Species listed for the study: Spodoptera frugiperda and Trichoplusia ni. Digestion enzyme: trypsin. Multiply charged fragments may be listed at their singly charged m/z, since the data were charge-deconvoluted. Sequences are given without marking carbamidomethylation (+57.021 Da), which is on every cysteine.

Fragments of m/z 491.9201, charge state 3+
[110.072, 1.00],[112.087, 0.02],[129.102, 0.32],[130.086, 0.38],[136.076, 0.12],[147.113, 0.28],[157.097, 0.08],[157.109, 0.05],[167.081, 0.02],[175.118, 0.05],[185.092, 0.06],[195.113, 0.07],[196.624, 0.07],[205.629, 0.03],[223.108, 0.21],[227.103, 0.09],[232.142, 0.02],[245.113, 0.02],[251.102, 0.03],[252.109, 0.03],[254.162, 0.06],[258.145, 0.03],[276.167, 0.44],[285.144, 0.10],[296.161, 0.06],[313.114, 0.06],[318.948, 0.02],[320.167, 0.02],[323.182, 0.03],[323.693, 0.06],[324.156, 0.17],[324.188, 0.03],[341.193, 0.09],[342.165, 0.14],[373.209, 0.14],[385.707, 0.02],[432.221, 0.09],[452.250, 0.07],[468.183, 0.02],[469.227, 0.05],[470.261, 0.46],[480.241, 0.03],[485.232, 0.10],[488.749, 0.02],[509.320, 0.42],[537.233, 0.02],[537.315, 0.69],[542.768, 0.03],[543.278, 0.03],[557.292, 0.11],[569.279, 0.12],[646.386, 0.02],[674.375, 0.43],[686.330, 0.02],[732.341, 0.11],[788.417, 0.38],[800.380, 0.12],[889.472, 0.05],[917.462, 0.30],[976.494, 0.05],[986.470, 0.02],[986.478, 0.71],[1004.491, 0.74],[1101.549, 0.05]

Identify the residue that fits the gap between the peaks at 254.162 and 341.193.
Observed difference: 87.031. Matching residue: serine (S). Residue mass: 87.032.

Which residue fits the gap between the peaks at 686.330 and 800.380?
Peak-to-peak difference 114.050; matches asparagine (N), residue mass 114.043.

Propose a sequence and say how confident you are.
RPSPVHNESPPEK [very strong, 99%]

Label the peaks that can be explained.
110.07 → imm(H)
112.09 → imm(R-17)
129.10 → y1-18
130.09 → y1-17
147.11 → y1
157.10 → int PS-28
167.08 → int PS-18
185.09 → int PS
195.11 → int PP
227.10 → int PE
252.11 → int HN
254.16 → b2
258.15 → y2-18
323.18 → b3-18
324.16 → int PPE
341.19 → b3
373.21 → y3
385.71 → b7-18(2+)
452.25 → y4-18
468.18 → int HNES
469.23 → y8(2+)
470.26 → y4
509.32 → a5
537.32 → b5
542.77 → b10-17(2+)
557.29 → y5
674.38 → b6
686.33 → y6
788.42 → b7
800.38 → y7
917.46 → b8
976.49 → a9
986.48 → b9-18
1004.49 → b9
1101.55 → b10